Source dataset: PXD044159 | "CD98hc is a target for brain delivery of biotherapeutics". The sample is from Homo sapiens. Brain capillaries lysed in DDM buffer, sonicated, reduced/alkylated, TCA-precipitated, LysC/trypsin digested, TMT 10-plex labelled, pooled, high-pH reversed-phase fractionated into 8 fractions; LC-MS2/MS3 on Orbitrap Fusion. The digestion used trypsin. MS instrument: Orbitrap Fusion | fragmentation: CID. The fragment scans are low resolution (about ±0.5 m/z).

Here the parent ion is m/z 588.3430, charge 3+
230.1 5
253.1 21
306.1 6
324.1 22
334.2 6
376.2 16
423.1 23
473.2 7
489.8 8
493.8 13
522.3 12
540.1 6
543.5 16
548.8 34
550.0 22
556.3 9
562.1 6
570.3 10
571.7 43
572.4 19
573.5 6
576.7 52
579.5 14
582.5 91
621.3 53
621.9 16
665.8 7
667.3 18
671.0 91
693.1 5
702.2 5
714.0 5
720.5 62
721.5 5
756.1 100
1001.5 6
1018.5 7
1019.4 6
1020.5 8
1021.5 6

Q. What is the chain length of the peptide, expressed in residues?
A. The peptide is 14 residues long.

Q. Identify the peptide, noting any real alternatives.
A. DHAVVVGVYRPPPK(tmt)
Conf.: confident

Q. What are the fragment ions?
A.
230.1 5 none
253.1 21 b2
306.1 6 b3-H2O
324.1 22 b3
334.2 6 y4²⁺
376.2 16 y1
423.1 23 b4
473.2 7 y2
489.8 8 none
493.8 13 y6²⁺
522.3 12 b5
540.1 6 none
543.5 16 y7²⁺
548.8 34 b10²⁺
550.0 22 none
556.3 9 none
562.1 6 none
570.3 10 y3
571.7 43 y8²⁺
572.4 19 none
573.5 6 none
576.7 52 none
579.5 14 none
582.5 91 precursor-H2O³⁺
621.3 53 b6 or y9²⁺
621.9 16 none
665.8 7 none
667.3 18 y4
671.0 91 y10²⁺
693.1 5 none
702.2 5 none
714.0 5 none
720.5 62 y11²⁺
721.5 5 none
756.1 100 y12²⁺
1001.5 6 none
1018.5 7 none
1019.4 6 none
1020.5 8 none
1021.5 6 none

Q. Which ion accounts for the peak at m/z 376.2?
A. Peak m/z 376.2 -> y1: the last residue (K), charge 1+.

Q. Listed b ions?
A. b2, b3, b4, b5 and b10.

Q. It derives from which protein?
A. rRNA 2'-O-methyltransferase fibrillarin (FBL, P22087), residues 305 to 318.

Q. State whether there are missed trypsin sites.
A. Count: 0.